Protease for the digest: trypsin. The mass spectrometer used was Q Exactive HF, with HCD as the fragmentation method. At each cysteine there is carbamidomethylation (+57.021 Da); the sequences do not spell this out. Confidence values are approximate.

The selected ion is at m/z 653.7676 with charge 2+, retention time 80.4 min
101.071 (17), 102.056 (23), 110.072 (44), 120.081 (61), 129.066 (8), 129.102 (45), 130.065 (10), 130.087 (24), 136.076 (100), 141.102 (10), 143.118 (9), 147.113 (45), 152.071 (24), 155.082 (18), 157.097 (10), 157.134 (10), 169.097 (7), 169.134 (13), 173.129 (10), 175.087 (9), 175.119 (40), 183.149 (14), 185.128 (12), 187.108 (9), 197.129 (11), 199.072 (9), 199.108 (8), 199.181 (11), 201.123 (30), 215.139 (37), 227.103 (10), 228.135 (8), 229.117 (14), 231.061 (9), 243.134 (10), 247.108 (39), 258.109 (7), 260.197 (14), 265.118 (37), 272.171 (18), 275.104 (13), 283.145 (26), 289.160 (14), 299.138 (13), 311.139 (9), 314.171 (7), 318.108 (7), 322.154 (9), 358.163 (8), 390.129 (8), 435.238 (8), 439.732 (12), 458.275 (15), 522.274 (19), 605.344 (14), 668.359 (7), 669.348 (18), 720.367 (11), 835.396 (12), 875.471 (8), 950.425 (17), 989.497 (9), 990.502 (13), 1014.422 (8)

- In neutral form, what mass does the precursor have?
  1305.521 Da; that is (m/z − 1.00728) times 2.

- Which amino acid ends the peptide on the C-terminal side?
  Residue: arginine (R).

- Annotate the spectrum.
  175.119 y1 +R | 322.154 y2 +M(ox) | 435.238 y3 +L | 522.274 y4 +S | 669.348 y5 +F | 1014.422 y8 +DDD | 458.275 y4-64 | 605.344 y5-64 | 720.367 y6-64 | 835.396 y7-64 | 950.425 y8-64 | 275.104 b2-18 | 390.129 b3-18 | 102.056 a1 | 265.118 a2 | 120.081 immonium F | 136.076 immonium Y

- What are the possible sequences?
  EYDDDFSLM(ox)R (0.99)

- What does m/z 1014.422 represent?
  Peak at m/z 1014.422, assigned y8: the last 8 residues (DDDFSLMR), charge 1+.